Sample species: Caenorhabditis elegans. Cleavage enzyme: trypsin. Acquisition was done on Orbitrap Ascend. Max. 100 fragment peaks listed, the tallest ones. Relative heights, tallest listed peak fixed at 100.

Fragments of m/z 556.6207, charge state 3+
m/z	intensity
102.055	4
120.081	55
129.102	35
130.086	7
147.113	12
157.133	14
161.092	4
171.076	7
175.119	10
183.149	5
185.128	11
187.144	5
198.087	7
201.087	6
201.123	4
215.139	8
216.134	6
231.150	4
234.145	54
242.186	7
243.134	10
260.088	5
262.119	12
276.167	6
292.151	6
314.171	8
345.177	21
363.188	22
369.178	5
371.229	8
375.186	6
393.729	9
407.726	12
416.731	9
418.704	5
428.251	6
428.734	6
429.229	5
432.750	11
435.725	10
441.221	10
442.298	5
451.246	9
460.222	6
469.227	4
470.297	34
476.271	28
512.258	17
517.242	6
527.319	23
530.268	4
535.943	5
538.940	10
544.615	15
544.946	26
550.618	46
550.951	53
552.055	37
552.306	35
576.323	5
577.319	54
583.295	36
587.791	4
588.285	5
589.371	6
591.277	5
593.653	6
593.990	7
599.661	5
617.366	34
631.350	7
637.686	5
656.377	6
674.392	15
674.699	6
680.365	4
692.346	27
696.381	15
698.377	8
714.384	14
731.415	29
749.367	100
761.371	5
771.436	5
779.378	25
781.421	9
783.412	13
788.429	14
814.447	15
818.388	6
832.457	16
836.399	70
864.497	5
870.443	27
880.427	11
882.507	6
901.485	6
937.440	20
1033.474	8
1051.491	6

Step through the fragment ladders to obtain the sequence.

The 3+ precursor at m/z 556.6207 corresponds to a neutral mass of 1666.840 Da.

We read the y series from the C-terminus, starting from water plus a proton (19.018):
y1 147.113: +128.095 = K
y2 234.145: +87.032 = S
y3 363.188: +129.043 = E
y4 476.271: +113.083 = L/I
y5 577.319: +101.048 = T
y6 749.367: +172.048 = D(+57.02)
y7 836.399: +87.032 = S
y8 937.440: +101.041 = T
y9 1051.491: +114.051 = N
The last y ion falls 616.36 short of MH+, which corresponds to an unread stretch

b series (read from the N-terminus; start 1.007, a proton):
b2 242.186: +241.179 = a mass that would fit K + L/I
b3 371.229: +129.043 = E
b4 470.297: +99.068 = V
b5 617.366: +147.069 = F
b6 731.415: +114.049 = N
b7 832.457: +101.042 = T

That gives [241.179 Da]EVFNTSD(cam)TLESK; these steps do not settle the rest. Leu and Ile weigh the same, so both are written L.

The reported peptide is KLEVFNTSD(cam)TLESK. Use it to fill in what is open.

Gap 241.179 -> KL (241.179)
Whole peptide: calculated 1666.841 Da, measured 1666.840.

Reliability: 0.90
Peak identities: [(749.37, "y6"), (836.40, "y7"), (120.08, "imm(F)"), (577.32, "y5"), (234.15, "y2"), (550.95, "parent-NH3 3+"), (550.62, "parent-H2O 3+"), (129.10, "y1-H2O"), (470.30, "b4"), (617.37, "b5"), (731.42, "b6"), (476.27, "y4"), (363.19, "y3"), (345.18, "y3-H2O"), (937.44, "y8"), (832.46, "b7"), (814.45, "b7-H2O"), (714.38, "b6-NH3"), (262.12, "FN internal"), (407.73, "b7-H2O 2+"), (147.11, "y1"), (243.13, "LE internal"), (451.25, "b8-H2O 2+"), (416.73, "b7 2+"), (215.14, "TL internal"), (371.23, "b3"), (1033.47, "y9-H2O"), (242.19, "b2"), (130.09, "y1-NH3"), (216.13, "y2-H2O"), (517.24, "y9-H2O 2+"), (589.37, "a5"), (818.39, "y7-H2O"), (901.49, "b8-H2O"), (375.19, "y6 2+"), (1051.49, "y9"), (460.22, "y8-H2O 2+"), (187.14, "TL-CO internal"), (418.70, "y7 2+"), (761.37, "b13 2+"), (260.09, "SD(cam) internal"), (588.29, "b10-NH3 2+"), (587.79, "b10-H2O 2+"), (102.06, "imm(E)"), (469.23, "y8 2+")]